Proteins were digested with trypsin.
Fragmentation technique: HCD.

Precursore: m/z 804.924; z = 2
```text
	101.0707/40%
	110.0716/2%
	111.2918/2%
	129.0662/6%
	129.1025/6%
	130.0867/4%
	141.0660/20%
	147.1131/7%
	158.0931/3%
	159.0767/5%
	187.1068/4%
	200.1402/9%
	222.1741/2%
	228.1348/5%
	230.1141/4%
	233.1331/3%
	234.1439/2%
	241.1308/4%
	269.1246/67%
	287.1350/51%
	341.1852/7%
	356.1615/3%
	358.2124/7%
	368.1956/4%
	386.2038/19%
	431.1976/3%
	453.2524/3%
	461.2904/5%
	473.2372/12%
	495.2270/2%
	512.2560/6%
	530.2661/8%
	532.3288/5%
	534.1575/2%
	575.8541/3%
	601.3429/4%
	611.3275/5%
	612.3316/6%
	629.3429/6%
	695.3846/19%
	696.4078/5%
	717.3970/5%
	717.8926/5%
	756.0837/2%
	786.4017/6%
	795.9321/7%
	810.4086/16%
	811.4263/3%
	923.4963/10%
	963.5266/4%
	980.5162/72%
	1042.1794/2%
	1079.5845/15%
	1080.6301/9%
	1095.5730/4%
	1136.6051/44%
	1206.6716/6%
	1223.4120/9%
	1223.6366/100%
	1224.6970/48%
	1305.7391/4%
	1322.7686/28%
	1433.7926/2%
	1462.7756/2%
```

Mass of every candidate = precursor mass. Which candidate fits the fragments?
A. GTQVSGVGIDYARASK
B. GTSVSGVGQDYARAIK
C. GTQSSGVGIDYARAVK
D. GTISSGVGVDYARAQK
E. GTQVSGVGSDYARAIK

The answer is A. b and y ion matches: 17 for A, 2 for B, 3 for C, 2 for D and 12 for E.

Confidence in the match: very strong, 99%
Assignments: 1223.6366 is y12, 980.5162 is y9, 269.1246 is b3-H2O, 287.1350 is b3, 1136.6051 is y11, 101.0707 is immonium Q, 141.0660 is b2-H2O, 695.3846 is y6, 386.2038 is b4, 810.4086 is y7, 1079.5845 is y10, 473.2372 is b5, 923.4963 is y8, 200.1402 is int(QV-CO), 530.2661 is b6, 147.1131 is y1, 129.1025 is y1-H2O, 612.3316 is y12 2+, 461.2904 is y4, 228.1348 is int(QV), 159.0767 is b2, 532.3288 is y5, 230.1141 is int(TQ), 130.0867 is y1-NH3, 368.1956 is b4-H2O, 187.1068 is int(VS), 453.2524 is y8-H2O 2+, 234.1439 is y2